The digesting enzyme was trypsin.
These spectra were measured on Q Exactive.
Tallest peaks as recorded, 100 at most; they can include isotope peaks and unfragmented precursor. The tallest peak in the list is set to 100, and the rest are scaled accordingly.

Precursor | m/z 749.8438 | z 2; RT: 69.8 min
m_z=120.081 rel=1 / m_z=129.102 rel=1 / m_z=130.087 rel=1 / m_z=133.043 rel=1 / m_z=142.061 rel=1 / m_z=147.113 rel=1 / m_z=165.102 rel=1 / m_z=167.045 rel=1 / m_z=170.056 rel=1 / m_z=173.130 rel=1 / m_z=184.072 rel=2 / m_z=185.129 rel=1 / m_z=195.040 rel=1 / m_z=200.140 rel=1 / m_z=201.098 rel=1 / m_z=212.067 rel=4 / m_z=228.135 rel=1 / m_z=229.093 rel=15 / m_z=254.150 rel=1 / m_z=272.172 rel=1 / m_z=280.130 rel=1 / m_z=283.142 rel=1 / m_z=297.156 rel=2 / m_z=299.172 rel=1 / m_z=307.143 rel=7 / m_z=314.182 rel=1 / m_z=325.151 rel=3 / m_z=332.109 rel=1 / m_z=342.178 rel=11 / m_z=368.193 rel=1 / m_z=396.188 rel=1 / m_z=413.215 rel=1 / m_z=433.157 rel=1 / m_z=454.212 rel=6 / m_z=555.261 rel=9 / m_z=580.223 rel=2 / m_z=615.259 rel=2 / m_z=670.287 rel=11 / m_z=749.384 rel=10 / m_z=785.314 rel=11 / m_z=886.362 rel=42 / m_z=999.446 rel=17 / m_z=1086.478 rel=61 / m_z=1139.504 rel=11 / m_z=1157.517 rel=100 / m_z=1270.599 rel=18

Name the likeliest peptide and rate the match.
NNIASITDDTFC(+57.02)K
Certainty: 99%

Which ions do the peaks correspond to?
120.081 → imm(F)
129.102 → y1-H2O
130.087 → y1-NH3
133.043 → imm(C(cam))
147.113 → y1
185.129 → int(IA)
200.140 → int(NI-CO)
201.098 → a2
212.067 → b2-NH3
228.135 → int(NI)
229.093 → b2
299.172 → int(NIA)
307.143 → y2
314.182 → a3
325.151 → b3-NH3
332.109 → int(TDD)
342.178 → b3
396.188 → b4-NH3
413.215 → b4
433.157 → int(TDDT)
454.212 → y3
555.261 → y4
670.287 → y5
785.314 → y6
886.362 → y7
999.446 → y8
1086.478 → y9
1139.504 → y10-H2O
1157.517 → y10
1270.599 → y11

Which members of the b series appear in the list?
b2, b3 and b4.

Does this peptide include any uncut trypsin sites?
None.